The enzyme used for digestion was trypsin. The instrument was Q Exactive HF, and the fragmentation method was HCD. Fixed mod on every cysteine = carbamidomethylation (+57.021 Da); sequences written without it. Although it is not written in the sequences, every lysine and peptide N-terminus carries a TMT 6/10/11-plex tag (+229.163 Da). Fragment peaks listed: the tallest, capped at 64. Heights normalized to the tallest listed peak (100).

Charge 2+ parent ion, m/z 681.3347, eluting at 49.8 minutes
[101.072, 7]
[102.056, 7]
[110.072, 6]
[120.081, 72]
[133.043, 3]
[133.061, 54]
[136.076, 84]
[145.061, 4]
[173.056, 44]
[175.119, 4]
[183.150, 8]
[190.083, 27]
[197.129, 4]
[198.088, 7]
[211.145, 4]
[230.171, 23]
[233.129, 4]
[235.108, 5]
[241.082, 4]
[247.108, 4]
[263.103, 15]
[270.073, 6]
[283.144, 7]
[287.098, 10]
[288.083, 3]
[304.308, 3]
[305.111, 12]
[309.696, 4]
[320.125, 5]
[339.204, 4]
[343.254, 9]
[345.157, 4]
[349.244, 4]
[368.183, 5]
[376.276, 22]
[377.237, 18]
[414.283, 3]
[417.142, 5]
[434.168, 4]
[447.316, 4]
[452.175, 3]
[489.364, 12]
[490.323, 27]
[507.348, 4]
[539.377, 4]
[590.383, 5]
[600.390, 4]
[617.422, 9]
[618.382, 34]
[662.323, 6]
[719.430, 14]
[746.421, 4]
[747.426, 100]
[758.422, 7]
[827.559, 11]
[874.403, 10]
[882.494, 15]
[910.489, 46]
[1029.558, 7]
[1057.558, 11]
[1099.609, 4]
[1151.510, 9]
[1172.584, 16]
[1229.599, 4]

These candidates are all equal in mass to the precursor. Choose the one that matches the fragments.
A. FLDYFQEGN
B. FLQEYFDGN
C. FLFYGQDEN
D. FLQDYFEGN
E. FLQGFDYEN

B, FLQEYFDGN.

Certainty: secure, 99%
What each peak is: 747.426 [b4], 136.076 [immonium Y], 120.081 [immonium F], 133.061 [y1], 910.489 [b5], 173.056 [y2-17], 618.382 [b3], 190.083 [y2], 490.323 [b2], 230.171 [cleaved tag], 377.237 [b1], 1172.584 [b7], 263.103 [int(FD)], 882.494 [a5], 719.430 [a4], 305.111 [y3], 1057.558 [b6], 287.098 [y3-18], 102.056 [immonium E], 101.072 [immonium Q], 1029.558 [a6], 590.383 [a3], 235.108 [int(FD-28)], 320.125 [int(FDG)], 1229.599 [b8], 434.168 [y4-18], 349.244 [a1], 288.083 [y3-17], 452.175 [y4]